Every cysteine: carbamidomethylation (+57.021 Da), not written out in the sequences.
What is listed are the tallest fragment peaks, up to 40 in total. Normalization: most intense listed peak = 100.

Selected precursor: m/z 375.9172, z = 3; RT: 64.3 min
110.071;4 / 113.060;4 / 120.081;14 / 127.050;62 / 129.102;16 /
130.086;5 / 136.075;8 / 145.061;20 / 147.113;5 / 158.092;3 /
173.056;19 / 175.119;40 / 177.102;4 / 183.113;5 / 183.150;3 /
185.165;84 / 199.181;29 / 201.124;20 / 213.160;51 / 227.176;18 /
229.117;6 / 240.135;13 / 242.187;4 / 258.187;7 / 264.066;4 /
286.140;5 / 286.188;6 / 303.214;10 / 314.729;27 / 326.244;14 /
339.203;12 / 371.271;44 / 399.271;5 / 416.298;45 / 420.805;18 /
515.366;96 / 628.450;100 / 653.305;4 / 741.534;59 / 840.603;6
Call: GDLVLLVLKR (prob. 0.99)
Mods: none; Explained intensity: 82%; Cleavages seen: 8 of 9; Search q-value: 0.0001; From protein: AMP-binding protein (GQ588_09185, A0A857DHM1); Position in protein: 89-98; Species: Dehalobacter restrictus; Measured neutral mass: 1124.730 Da; Residues whose order the peaks leave open: G1-D2
Fragment annotation:
110.071;4 (?) / 113.060;4 (?) / 120.081;14 (?) / 127.050;62 (?) / 129.102;16 (?) /
130.086;5 (?) / 136.075;8 (?) / 145.061;20 (a2) / 147.113;5 (?) / 158.092;3 (y1-NH3) /
173.056;19 (b2) / 175.119;40 (y1) / 177.102;4 (?) / 183.113;5 (?) / 183.150;3 (?) /
185.165;84 (int LV-CO) / 199.181;29 (int LL-CO) / 201.124;20 (int DL-CO) / 213.160;51 (int LV) / 227.176;18 (int LL) /
229.117;6 (int DL) / 240.135;13 (?) / 242.187;4 (int LK) / 258.187;7 (y4²⁺) / 264.066;4 (?) /
286.140;5 (b3) / 286.188;6 (y2-NH3) / 303.214;10 (y2) / 314.729;27 (y5²⁺) / 326.244;14 (int LVL) /
339.203;12 (?) / 371.271;44 (y6²⁺) / 399.271;5 (y3-NH3) / 416.298;45 (y3) / 420.805;18 (y7²⁺) /
515.366;96 (y4) / 628.450;100 (y5) / 653.305;4 (?) / 741.534;59 (y6) / 840.603;6 (y7)

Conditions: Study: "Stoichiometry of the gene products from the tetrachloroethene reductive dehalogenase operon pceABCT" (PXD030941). The sample was sourced from Dehalobacter restrictus. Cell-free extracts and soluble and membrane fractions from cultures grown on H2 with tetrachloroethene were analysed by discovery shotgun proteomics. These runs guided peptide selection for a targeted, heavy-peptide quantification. Protease: trypsin. These are HCD spectra acquired on Orbitrap Exploris 480.